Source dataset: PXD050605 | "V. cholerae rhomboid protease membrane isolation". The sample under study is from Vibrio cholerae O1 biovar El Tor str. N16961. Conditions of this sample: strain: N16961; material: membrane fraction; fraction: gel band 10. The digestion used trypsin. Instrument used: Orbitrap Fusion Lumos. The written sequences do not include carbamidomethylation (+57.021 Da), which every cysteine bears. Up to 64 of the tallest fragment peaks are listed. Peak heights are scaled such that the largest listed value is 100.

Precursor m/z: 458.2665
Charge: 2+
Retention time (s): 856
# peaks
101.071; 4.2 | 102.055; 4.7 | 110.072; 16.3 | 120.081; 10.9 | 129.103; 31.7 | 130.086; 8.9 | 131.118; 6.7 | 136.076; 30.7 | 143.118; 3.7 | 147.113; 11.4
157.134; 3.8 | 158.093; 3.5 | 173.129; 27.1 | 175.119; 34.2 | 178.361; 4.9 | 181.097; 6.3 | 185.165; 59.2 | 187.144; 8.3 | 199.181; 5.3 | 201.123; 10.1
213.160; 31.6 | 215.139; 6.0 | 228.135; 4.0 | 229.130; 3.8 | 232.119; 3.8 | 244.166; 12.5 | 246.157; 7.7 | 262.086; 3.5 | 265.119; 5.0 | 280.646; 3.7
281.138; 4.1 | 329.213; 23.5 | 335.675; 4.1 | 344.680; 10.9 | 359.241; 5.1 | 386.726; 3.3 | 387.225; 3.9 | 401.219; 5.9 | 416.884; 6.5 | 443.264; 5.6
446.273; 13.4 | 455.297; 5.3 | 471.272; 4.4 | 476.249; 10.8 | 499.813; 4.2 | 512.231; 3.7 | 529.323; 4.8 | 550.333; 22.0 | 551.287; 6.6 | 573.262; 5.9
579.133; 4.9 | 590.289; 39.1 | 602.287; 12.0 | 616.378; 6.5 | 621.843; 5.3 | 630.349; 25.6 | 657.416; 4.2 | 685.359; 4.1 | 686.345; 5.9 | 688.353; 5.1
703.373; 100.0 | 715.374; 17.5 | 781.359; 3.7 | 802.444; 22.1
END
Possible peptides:
1. IVINTAER 0.98
Modifications: none; Chemical formula: C39H70N12O13; Theoretical neutral mass: 914.5185 Da; Intensity explained: 41%; Bonds covered: 5 of 7; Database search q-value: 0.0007; Source protein: Elongation factor P-like protein (VC_1209, Q9KSP7); Position in protein: 175-182; Neutral mass: 914.518 Da; Order taken from the database: T5-E7
Assignments: 102.055 E immonium | 158.093 y1-NH3 | 175.119 y1 | 185.165 a2 | 213.160 b2 | 228.135 internal IN | 476.249 y4 | 573.262 y5-NH3 | 590.289 y5 | 685.359 y6-H2O | 686.345 y6-NH3 | 703.373 y6 | 802.444 y7